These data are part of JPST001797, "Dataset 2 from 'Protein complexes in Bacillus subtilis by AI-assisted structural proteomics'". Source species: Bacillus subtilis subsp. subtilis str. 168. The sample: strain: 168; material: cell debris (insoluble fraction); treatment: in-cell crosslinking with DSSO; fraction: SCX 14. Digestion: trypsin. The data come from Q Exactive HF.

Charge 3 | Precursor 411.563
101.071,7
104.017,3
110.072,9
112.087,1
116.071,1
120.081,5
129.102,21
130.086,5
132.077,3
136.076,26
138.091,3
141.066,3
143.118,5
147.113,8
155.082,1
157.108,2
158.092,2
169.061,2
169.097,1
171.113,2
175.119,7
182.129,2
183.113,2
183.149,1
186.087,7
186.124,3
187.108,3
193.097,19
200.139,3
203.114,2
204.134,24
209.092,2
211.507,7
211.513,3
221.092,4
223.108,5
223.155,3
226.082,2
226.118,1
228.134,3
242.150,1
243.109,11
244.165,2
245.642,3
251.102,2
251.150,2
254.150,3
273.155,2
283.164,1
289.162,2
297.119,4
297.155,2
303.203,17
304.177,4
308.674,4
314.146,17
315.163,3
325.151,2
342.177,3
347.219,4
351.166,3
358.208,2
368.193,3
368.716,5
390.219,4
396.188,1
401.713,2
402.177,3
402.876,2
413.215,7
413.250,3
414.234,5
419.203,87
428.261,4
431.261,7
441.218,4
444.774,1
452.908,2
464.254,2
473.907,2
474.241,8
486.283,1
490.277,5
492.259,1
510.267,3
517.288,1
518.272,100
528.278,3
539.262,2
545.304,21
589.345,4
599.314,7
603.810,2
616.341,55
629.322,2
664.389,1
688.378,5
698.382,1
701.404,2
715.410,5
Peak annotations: b(4)+ (518.272), b(3)+ (419.203), y(6)+ (616.341), y(2)+ (204.134), y(1)-H2O+ (129.102), y(5)+ (545.304), y(3)+ (303.203), internal-ANQ (314.146), internal-NQ (243.109), y(1)+ (147.113), imm Q (101.071), internal-AN (186.087), y(6)-NH3+ (599.314), y(4)+ (431.261), internal-VANQ (413.215), y(4)-NH3+ (414.234), a(4)+ (490.277), imm F (120.081), y(1)-NH3+ (130.086), internal-VA-CO (143.118), b(6)+ (688.378), y(7)+ (715.410), b(2)+ (304.177), y(6)++ (308.674), b(3)-NH3+ (402.177), internal-NQV (342.177), y(2)-H2O+ (186.124), y(4)-H2O+ (413.250), internal-QV-CO (200.139), y(2)-NH3+ (187.108), y(5)-NH3+ (528.278), internal-QV (228.134), internal-AN-CO (158.092), y(7)++ (358.208), internal-VA (171.113), y(5)++ (273.155), b(7)++ (401.713), y(7)-NH3+ (698.382), imm R-NH3 (112.087)
Possible sequences:
1. RFDVVANQVGK - 99%
Modified residues: none | Matched intensity: 70% | Bond coverage: 9 of 10 | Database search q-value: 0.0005 | Protein match: L-cystine-binding protein TcyA (tcyA, P42199) | Position in protein: 105-115 | Precursor neutral mass: 1231.667 Da | Order not fixed by the main ion series: R1-F2